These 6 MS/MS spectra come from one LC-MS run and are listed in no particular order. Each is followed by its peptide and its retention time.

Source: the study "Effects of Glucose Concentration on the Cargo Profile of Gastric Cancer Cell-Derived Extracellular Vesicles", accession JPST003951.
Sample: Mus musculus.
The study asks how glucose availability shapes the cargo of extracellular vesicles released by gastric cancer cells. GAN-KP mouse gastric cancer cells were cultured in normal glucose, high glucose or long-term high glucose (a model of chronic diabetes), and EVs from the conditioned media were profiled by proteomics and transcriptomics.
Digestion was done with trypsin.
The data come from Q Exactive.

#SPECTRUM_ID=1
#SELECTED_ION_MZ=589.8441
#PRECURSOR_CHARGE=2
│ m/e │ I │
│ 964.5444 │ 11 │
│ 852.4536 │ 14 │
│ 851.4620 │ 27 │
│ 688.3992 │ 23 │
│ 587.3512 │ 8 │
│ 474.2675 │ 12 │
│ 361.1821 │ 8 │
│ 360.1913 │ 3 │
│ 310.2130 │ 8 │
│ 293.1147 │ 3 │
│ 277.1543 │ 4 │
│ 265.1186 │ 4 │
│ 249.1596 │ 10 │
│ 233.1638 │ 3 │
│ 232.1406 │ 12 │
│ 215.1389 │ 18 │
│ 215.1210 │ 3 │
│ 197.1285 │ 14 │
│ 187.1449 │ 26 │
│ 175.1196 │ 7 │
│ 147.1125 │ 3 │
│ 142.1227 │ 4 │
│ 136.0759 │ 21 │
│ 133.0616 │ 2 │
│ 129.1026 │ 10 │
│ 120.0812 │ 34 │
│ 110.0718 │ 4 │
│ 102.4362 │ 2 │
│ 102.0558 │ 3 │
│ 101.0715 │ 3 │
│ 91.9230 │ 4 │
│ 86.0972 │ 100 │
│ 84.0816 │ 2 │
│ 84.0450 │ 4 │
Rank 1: LTLYTLLEGR (confidence 99%)
Ions assigned: 84.0450 -> immonium E-H2O, 86.0972 -> immonium L/I, 102.0558 -> immonium E, 136.0759 -> immonium Y, 175.1196 -> y1, 187.1449 -> a2, 197.1285 -> b2-H2O, 215.1389 -> b2, 232.1406 -> y2, 249.1596 -> int LY-CO, 265.1186 -> int YT, 277.1543 -> int LY, 310.2130 -> b3-H2O, 361.1821 -> y3, 474.2675 -> y4, 587.3512 -> y5, 688.3992 -> y6, 851.4620 -> y7, 964.5444 -> y8
Elution time: 56.3 minutes

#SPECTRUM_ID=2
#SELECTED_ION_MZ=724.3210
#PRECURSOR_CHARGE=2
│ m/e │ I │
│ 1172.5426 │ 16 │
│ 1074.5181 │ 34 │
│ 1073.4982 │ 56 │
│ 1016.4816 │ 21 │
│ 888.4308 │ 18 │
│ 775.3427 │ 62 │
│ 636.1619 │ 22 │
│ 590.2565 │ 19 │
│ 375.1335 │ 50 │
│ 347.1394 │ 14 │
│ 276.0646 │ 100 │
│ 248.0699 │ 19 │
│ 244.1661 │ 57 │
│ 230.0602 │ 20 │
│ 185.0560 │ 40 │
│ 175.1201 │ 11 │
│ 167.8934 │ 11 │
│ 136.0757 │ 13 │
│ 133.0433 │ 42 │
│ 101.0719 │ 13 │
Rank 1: C[Carbamidomethyl]DVGGALGQGC[Carbamidomethyl]EPK (confidence 99%)
Ions assigned: 101.0719 -> immonium Q, 133.0433 -> a1, 244.1661 -> y2, 248.0699 -> a2, 276.0646 -> b2, 347.1394 -> a3, 375.1335 -> b3, 590.2565 -> y5, 775.3427 -> y7, 888.4308 -> y8, 1016.4816 -> y10, 1073.4982 -> y11
Elution time: 16.1 minutes

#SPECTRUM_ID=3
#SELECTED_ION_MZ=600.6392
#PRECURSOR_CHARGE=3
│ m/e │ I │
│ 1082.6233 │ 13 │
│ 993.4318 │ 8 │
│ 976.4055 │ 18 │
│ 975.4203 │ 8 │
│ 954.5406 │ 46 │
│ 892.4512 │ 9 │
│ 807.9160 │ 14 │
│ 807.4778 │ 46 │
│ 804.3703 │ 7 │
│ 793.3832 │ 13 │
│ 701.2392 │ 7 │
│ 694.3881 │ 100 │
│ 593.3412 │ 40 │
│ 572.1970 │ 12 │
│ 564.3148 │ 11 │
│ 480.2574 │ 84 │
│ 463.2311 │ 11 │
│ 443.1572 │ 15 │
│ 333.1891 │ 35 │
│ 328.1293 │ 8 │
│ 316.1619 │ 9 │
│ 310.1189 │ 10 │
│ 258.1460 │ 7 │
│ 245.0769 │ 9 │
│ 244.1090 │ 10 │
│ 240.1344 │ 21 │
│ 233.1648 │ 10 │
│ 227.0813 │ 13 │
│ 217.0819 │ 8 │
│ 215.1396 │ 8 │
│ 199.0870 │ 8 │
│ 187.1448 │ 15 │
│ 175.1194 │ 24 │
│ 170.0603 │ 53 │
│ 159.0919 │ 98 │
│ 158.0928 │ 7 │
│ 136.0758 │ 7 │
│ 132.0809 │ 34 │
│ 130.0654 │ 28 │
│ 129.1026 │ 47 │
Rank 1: WGTDEEKFITIFGTR (confidence 99%)
Ions assigned: 158.0928 -> y1-NH3, 159.0919 -> immonium W, 175.1194 -> y1, 187.1448 -> int IT-CO, 215.1396 -> int IT, 217.0819 -> int TD, 240.1344 -> int EK-H2O, 244.1090 -> b2, 245.0769 -> int DE, 258.1460 -> int EK, 316.1619 -> y3-NH3, 333.1891 -> y3, 463.2311 -> y4-NH3, 480.2574 -> y4, 593.3412 -> y5, 694.3881 -> y6, 807.4778 -> y7, 954.5406 -> y8, 975.4203 -> b8-H2O, 976.4055 -> b8-NH3, 993.4318 -> b8
Elution time: 53.0 minutes

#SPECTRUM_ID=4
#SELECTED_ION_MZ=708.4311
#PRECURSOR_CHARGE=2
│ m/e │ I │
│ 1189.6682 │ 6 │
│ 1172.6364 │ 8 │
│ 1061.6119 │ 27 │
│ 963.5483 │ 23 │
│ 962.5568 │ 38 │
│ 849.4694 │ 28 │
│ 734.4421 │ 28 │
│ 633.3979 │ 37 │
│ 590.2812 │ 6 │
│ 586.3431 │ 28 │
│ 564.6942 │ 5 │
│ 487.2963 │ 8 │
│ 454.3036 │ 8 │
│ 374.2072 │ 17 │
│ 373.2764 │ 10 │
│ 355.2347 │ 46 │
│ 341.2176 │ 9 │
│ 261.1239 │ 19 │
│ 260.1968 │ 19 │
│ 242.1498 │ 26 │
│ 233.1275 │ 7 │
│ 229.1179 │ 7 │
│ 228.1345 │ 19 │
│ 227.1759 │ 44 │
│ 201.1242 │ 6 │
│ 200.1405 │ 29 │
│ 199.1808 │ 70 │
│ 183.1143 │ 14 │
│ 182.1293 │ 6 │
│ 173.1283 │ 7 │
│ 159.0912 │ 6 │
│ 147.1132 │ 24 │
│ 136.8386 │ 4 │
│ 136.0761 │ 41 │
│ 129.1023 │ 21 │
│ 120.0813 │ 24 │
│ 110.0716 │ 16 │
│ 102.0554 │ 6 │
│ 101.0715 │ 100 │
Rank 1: LLQVLDTPYLLK (confidence 99%)
Ions assigned: 101.0715 -> immonium Q, 129.1023 -> y1-H2O, 136.0761 -> immonium Y, 147.1132 -> y1, 199.1808 -> a2, 200.1405 -> int QV-CO, 201.1242 -> int LD-CO, 227.1759 -> b2, 228.1345 -> int QV, 229.1179 -> int LD, 233.1275 -> int PY-CO, 242.1498 -> int LQ, 260.1968 -> y2, 261.1239 -> int PY, 341.2176 -> int LQV, 355.2347 -> b3, 373.2764 -> y3, 374.2072 -> int PYL, 454.3036 -> b4, 586.3431 -> y10-H2O²⁺, 633.3979 -> y5, 734.4421 -> y6, 849.4694 -> y7, 962.5568 -> y8, 1061.6119 -> y9, 1189.6682 -> y10
Elution time: 58.4 minutes

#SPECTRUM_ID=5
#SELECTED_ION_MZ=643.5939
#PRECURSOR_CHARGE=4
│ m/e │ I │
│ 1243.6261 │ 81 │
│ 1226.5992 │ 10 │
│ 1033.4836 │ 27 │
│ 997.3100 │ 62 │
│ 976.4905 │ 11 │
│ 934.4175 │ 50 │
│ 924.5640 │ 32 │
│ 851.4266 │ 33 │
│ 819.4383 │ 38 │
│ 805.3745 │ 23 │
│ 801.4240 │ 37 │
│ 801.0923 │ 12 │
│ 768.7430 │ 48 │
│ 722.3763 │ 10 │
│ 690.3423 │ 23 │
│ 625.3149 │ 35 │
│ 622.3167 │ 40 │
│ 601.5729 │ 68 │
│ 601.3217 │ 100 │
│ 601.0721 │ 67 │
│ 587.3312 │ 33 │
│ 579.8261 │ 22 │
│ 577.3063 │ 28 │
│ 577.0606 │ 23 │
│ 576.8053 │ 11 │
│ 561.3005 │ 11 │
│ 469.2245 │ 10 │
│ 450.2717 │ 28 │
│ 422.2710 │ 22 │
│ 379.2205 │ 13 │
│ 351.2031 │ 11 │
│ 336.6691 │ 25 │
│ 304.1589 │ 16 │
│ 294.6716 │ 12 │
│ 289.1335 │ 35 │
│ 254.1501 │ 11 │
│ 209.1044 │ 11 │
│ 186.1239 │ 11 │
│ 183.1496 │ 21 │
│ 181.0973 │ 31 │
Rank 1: AVPPGVVHLGIC[Carbamidomethyl]KPLVEDEKEER (confidence 99%)
Ions assigned: 254.1501 -> int PGV, 304.1589 -> y2, 336.6691 -> y5-H2O²⁺, 351.2031 -> int VPPG, 379.2205 -> b8²⁺, 450.2717 -> int PPGVV, 561.3005 -> y4, 576.8053 -> y20⁴⁺, 577.0606 -> y20⁴⁺ 13C, 577.3063 -> y20⁴⁺ 13C2, 587.3312 -> int PPGVVH, 601.0721 -> y21⁴⁺, 601.3217 -> y21⁴⁺ 13C, 601.5729 -> y21⁴⁺ 13C2, 622.3167 -> y10²⁺, 690.3423 -> y5, 768.7430 -> y20³⁺, 801.0923 -> y21³⁺, 805.3745 -> y6, 851.4266 -> y14²⁺, 934.4175 -> y7, 976.4905 -> y16²⁺, 1033.4836 -> y8, 1226.5992 -> y10-NH3, 1243.6261 -> y10
Elution time: 33.7 minutes

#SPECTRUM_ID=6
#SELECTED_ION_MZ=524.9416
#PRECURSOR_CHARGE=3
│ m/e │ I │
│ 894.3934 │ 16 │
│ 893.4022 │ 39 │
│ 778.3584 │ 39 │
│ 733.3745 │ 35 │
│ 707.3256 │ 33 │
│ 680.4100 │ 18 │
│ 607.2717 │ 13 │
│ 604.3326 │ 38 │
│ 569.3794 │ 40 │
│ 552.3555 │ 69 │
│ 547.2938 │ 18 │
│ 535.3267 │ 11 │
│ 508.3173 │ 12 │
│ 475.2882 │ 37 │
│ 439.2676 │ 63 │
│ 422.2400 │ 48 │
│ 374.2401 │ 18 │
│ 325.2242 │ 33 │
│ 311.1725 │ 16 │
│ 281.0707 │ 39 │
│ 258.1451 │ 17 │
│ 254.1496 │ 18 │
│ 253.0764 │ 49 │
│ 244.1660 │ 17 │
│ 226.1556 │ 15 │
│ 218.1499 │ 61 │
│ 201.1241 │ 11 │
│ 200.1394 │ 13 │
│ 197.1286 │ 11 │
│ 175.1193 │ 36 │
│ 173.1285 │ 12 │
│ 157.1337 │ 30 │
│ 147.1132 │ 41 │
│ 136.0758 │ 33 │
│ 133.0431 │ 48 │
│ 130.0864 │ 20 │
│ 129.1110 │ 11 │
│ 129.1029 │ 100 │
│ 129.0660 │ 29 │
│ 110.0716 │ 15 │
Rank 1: KPVNLQC[Carbamidomethyl]EETGVAK (confidence 99%)
Ions assigned: 129.1029 -> y1-H2O, 130.0864 -> y1-NH3, 133.0431 -> immonium C(cam), 147.1132 -> y1, 197.1286 -> int PV, 200.1394 -> y2-H2O, 201.1241 -> y2-NH3, 218.1499 -> y2, 226.1556 -> b2, 258.1451 -> int TGV, 311.1725 -> int PVN, 325.2242 -> b3, 374.2401 -> y4, 422.2400 -> b4-NH3, 439.2676 -> b4, 475.2882 -> y5, 535.3267 -> b5-NH3, 552.3555 -> b5, 604.3326 -> y6, 680.4100 -> b6, 733.3745 -> y7, 893.4022 -> y8
Elution time: 12.9 minutes